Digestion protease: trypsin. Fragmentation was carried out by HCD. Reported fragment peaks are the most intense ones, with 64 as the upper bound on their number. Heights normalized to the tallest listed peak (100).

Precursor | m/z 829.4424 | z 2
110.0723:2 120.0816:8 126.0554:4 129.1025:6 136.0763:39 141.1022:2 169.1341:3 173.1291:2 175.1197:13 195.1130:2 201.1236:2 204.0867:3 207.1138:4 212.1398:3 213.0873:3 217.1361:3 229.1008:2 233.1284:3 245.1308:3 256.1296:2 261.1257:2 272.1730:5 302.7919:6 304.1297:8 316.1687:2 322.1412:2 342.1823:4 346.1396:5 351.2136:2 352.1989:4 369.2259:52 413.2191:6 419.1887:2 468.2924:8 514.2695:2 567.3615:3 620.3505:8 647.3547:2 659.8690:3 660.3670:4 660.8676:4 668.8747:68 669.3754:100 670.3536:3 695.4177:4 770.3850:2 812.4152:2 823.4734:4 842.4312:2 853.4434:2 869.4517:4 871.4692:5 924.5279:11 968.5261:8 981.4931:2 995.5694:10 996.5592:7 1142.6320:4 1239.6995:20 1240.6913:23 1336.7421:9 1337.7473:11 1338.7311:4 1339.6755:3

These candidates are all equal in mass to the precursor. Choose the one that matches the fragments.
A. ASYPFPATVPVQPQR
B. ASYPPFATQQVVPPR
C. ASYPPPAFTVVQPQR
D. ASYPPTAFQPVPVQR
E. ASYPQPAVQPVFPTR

B, ASYPPFATQQVVPPR.

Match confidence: secure
Matched peaks:
- 120.08: immonium F
- 136.08: immonium Y
- 175.12: y1
- 195.11: internal-PP
- 217.14: internal-PF-CO
- 233.13: internal-YP-CO
- 245.13: internal-PF
- 261.13: internal-YP
- 272.17: y2
- 304.13: b3-H2O
- 316.17: internal-PFA
- 322.14: b3
- 342.18: internal-PPF
- 351.21: y3-H2O
- 352.20: y3-NH3
- 369.23: y3
- 413.22: internal-PPFA
- 419.19: b4
- 468.29: y4
- 514.27: internal-PPFAT
- 567.36: y5
- 620.35: y11(2+)
- 659.87: y12-H2O(2+)
- 660.37: y12-NH3(2+)
- 660.87: y12-NH3(2+) M+1
- 668.87: y12(2+)
- 669.38: y12(2+) M+1
- 695.42: y6
- 823.47: y7
- 924.53: y8
- 995.57: y9
- 1142.63: y10
- 1239.70: y11
- 1336.74: y12
- 1337.75: y12 M+1